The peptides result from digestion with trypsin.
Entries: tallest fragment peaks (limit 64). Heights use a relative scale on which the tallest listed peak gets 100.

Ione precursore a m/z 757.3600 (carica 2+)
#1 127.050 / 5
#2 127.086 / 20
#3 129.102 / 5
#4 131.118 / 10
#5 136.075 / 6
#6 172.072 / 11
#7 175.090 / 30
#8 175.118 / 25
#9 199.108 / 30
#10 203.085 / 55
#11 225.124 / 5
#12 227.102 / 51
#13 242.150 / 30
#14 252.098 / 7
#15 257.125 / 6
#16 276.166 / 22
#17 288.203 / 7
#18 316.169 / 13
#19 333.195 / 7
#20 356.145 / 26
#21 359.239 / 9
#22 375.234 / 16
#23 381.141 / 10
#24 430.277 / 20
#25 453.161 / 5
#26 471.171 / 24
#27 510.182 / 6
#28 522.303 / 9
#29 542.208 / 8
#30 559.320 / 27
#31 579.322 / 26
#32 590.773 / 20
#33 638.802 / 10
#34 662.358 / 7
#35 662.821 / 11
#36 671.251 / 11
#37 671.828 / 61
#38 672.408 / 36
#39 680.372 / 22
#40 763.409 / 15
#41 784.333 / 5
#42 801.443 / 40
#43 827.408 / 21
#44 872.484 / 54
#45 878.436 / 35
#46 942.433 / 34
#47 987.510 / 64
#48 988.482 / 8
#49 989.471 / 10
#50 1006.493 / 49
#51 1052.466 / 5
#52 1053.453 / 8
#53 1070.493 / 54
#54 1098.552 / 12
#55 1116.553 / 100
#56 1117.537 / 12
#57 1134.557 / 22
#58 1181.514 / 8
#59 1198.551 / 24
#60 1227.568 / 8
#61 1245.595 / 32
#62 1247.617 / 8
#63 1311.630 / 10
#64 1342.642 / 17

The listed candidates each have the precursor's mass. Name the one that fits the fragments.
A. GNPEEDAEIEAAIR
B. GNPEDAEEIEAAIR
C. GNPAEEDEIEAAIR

A, peptide GNPEEDAEIEAAIR. Matching b and y ions: 14 for A, 12 for B and 11 for C.

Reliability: near certain
Fragment ions:
ion	m/z
y10+	1116.553
y9+	987.510
y12++	671.828
y8+	872.484
int. PE	227.102
y7+	801.443
y6+	672.408
y11+	1245.595
int. PE-CO	199.108
y5+	559.320
int. PEE	356.145
y1+	175.118
int. PEED	471.171
y4+	430.277
y12+	1342.642
y10-H2O+	1098.552
y12-H2O++	662.821
int. PEEDAE	671.251
b2+	172.072
b4-NH3+	381.141
y3+	359.239
int. PEEDA	542.208
b3-NH3+	252.098
y2+	288.203
b5-NH3+	510.182
Probably mixed in: AMLQQDM[+15.9949]TGFVTR, 2+, precursor 757.36. Ions: b2+ 203.085, y2+ 276.166, b3+ 316.169, y3+ 375.234, y4+ 522.303, y5+ 579.322, y6+ 680.372, y7+ 827.408, y8+ 942.433, y9+ 1070.493, y10+ 1198.551, y11+ 1311.630